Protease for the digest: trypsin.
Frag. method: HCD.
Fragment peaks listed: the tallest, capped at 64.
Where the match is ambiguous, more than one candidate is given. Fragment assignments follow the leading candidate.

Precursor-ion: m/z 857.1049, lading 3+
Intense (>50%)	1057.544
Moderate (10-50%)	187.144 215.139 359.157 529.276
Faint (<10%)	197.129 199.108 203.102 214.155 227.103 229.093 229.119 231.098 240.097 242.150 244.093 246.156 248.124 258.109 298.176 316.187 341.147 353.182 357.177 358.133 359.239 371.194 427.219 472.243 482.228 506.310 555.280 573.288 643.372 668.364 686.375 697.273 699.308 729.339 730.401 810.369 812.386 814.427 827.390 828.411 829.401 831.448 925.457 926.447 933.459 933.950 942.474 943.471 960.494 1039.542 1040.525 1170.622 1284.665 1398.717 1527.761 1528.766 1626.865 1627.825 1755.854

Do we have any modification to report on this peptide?
None to report.

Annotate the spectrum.
- 246.156: y2 +AR
- 359.239: y3 +L
- 506.310: y4 +F
- 643.372: y5 +H
- 730.401: y6 +S
- 831.448: y7 +T
- 960.494: y8 +E
- 1057.544: y9 +P
- 529.276: y9 2+
- 1170.622: y10 +I
- 1284.665: y11 +N
- 1398.717: y12 +N
- 1527.761: y13 +E
- 1755.854: y15 +EV
- 942.474: y16 2+ +Q
- 215.139: b2 +TI
- 316.187: b3 +T
- 573.288: b5 +EQ
- 686.375: b6 +I
- 814.427: b7 +Q
- 943.471: b8 +E
- 472.243: y8-NH3 2+
- 1039.542: y9-H2O
- 1040.525: y9-NH3
- 933.459: y16-H2O 2+
- 933.950: y16-NH3 2+
- 197.129: b2-H2O
- 298.176: b3-H2O
- 427.219: b4-H2O
- 555.280: b5-H2O
- 668.364: b6-H2O
- 925.457: b8-H2O
- 926.447: b8-NH3
- 187.144: a2
- 199.108: int. PE-CO
- 203.102: int. TE-CO
- 214.155: int. QI-CO
- 227.103: int. PE
- 229.093: int. NN
- 229.119: int. EV
- 231.098: int. TE
- 240.097: int. EQ-H2O
- 242.150: int. QI
- 244.093: int. EN
- 258.109: int. EQ
- 341.147: int. TEQ-H2O
- 353.182: int. EQI-H2O
- 357.177: int. QEV
- 359.157: int. TEQ
- 371.194: int. EQI
- 699.308: int. PETSHF
- 1528.766: y13 M+1

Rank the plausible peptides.
* TITEQIQEVENNIPETSHFLAR: near certain